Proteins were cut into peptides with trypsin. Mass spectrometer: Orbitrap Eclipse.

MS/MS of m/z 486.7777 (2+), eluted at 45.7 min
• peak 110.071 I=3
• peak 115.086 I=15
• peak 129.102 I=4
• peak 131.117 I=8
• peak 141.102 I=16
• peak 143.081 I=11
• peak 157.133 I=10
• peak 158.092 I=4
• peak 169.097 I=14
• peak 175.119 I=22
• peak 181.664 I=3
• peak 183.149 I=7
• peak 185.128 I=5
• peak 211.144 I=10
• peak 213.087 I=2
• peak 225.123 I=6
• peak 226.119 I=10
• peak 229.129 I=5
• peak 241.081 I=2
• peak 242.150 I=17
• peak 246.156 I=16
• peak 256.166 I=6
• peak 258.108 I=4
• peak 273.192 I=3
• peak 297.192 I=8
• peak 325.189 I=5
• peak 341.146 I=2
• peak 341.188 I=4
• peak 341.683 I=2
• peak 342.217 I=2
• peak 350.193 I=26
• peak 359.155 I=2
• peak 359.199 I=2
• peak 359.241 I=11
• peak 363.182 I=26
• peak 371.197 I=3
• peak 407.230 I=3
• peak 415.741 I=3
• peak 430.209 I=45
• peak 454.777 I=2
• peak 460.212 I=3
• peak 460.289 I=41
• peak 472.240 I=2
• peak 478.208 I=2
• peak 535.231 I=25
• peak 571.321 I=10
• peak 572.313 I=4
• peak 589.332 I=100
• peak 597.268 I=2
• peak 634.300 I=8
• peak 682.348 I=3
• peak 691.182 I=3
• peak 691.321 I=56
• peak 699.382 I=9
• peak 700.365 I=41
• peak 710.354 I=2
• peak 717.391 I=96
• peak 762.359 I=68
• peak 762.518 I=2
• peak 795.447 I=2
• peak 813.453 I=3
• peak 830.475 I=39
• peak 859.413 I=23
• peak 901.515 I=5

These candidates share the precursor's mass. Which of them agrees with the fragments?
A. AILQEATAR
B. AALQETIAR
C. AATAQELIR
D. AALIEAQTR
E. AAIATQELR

AALQETIAR, labeled B. Matches among the b and y ions: 4 for A, 12 for B, 5 for C, 8 for D and 8 for E.

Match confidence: 0.99
Fragment assignments: 115.086: a2+, 143.081: b2+, 157.133: AL-CO internal, 158.092: y1-NH3+, 175.119: y1+, 185.128: AL internal, 229.129: y2-NH3+, 242.150: LQ internal, 246.156: y2+, 256.166: b3+, 258.108: QE internal, 341.146: QET-H2O internal, 342.217: y3-NH3+, 350.193: y6-H2O++, 359.155: QET internal, 359.199: y6++, 359.241: y3+, 407.230: y7-NH3++, 415.741: y7++, 460.289: y4+, 472.240: LQET internal, 571.321: y5-H2O+, 589.332: y5+, 699.382: y6-H2O+, 700.365: y6-NH3+, 717.391: y6+, 813.453: y7-NH3+, 830.475: y7+, 901.515: y8+
Likely interfering peptide: IPAGVGDGMR (2+), giving 211.144: b2+, 363.182: y3+, 478.208: y4+, 535.231: y5+, 634.300: y6+, 691.321: y7+, 762.359: y8+, 859.413: y9+